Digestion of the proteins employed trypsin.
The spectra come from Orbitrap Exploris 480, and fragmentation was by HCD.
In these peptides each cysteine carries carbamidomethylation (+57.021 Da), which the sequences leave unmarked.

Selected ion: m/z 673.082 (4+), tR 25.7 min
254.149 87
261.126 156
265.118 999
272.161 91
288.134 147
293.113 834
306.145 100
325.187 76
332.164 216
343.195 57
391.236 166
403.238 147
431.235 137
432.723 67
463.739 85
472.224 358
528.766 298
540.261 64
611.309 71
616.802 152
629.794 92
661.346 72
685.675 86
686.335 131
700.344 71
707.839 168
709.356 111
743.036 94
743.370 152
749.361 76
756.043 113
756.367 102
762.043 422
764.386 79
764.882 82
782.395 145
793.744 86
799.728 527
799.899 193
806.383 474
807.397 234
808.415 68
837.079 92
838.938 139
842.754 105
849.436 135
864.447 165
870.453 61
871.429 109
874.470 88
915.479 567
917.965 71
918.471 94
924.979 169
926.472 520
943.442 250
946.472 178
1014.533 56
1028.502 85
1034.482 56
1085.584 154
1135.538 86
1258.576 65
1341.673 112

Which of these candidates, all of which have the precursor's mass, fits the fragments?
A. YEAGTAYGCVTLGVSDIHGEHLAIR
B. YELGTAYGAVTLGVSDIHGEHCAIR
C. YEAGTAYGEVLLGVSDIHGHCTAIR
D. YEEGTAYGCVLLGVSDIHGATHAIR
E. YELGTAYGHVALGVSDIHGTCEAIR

E
Ion matches (b and y): 3 for A, 10 for B, 4 for C, 3 for D and 19 for E.

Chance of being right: 99%
Annotated peaks: 265.118 [a2], 293.113 [b2], 806.383 [y7], 762.043 [y22+++], 472.224 [y8++], 528.766 [y9++], 943.442 [y8], 799.899 [y15++], 946.472 [y18++], 707.839 [y13++], 743.370 [y21+++ iso1], 849.436 [y16++], 709.356 [y20+++], 842.754 [y24+++], 918.471 [y17++ iso1], 743.036 [y21+++], 629.794 [y11++], 272.161 [int LGT], 254.149 [int LGT-H2O], 685.675 [y19+++], 764.882 [y14++ iso1], 764.386 [y14++], 749.361 [y6], 917.965 [y17++], 1258.576 [y11], 343.195 [int LGTA]
Another precursor seems to contribute: LM(+15.99)AVPDVLDAASK, charge 2, m/z 673.36; its peaks: 261.126 [b2], 332.164 [b3], 431.235 [b4], 915.479 [y9], 1085.584 [y11]